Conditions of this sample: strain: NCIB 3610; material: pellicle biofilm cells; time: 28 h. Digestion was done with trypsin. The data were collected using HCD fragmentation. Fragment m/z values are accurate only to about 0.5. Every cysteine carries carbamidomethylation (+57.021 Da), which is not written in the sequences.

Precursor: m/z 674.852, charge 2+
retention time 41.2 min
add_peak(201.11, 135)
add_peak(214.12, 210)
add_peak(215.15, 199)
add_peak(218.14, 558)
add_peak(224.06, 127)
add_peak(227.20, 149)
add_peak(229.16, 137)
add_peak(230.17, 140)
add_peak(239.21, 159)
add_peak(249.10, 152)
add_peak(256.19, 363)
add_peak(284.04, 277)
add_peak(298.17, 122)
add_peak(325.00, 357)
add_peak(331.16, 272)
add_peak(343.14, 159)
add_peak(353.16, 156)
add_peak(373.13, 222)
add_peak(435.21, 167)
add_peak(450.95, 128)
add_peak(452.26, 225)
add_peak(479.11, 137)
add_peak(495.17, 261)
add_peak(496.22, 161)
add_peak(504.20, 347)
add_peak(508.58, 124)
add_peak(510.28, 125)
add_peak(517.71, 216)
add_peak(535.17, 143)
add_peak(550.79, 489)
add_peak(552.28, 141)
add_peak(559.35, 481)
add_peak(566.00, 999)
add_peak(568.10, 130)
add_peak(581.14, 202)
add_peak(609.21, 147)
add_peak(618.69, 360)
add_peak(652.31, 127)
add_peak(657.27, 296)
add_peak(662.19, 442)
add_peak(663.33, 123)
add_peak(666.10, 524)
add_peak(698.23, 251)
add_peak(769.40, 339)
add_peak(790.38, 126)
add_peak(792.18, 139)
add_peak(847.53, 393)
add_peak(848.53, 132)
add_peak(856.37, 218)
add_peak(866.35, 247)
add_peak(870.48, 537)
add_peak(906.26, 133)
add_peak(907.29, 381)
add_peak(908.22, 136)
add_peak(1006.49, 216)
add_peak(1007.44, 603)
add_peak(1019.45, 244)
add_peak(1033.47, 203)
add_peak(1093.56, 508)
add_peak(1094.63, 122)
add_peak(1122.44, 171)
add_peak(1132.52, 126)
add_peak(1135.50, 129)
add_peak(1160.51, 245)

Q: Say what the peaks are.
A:
y3 +LIK	373.13
y4 +M	504.20
y6 +CQ	792.18
y7 +D	907.29
y8 +V	1006.49
y9 +S	1093.56
b3 +GVV	256.19
b4 +S	343.14
p-H2O 2+	666.10
y7 isotope	908.22
y9 isotope	1094.63

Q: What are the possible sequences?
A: GVVSVDCQMLIK
Confidence: 0.99
Could also be: nothing close

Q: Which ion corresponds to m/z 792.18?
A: m/z 792.18, ion y6, the last 6 residues (CQMLIK), charge 1+.

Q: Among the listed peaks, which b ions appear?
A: b3 and b4.